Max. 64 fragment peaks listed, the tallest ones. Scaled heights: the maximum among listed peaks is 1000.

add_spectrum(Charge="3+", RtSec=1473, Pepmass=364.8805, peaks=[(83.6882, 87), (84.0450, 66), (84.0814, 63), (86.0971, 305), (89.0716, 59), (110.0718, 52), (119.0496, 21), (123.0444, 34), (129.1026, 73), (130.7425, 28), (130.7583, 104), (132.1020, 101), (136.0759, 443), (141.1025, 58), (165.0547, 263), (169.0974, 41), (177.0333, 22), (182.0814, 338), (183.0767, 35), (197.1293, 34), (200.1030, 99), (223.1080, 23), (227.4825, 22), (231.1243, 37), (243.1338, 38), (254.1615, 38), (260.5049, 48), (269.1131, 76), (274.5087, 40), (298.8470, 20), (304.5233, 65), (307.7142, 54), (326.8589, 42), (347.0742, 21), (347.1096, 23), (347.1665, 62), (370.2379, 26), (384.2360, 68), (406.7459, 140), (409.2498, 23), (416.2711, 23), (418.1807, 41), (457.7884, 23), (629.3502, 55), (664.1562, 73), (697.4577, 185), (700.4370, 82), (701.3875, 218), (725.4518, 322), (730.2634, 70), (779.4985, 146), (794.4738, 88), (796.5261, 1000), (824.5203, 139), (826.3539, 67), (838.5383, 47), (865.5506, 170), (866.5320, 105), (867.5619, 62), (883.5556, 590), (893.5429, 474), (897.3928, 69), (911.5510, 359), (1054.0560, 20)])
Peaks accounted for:
y1: 182.0814
y2: 269.1131
b6: 725.4518
b7: 824.5203
b8: 911.5510
b8-H2O: 893.5429
a6: 697.4577
a7: 796.5261
a8: 883.5556
immonium Q-NH3: 84.0450
immonium K-NH3: 84.0814
immonium Y: 136.0759
Sequences that fit:
1. GRRKVQVSY (confidence 99%)
Modifications: none
Chemical formula: C47H81N17O13
Mass error: -0.3 ppm
Intensity explained: 53%
Bond coverage: 3 of 8
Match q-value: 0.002
Protein match: WD repeat-containing protein 48 (WDR48, Q8TAF3)
Residues: 11-19
Measured neutral mass: 1091.620 Da
Stretches of unproven order: G1-Q6

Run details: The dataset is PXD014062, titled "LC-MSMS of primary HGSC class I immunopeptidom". This sample is of Homo sapiens origin. Conditions of this sample: material: ovarian tumor tissue; clinical group: high-grade serous ovarian carcinoma; extract: MHC class I immunoprecipitated peptides (W6/32). Digestion enzyme: none used. Which instrument? Q Exactive HF.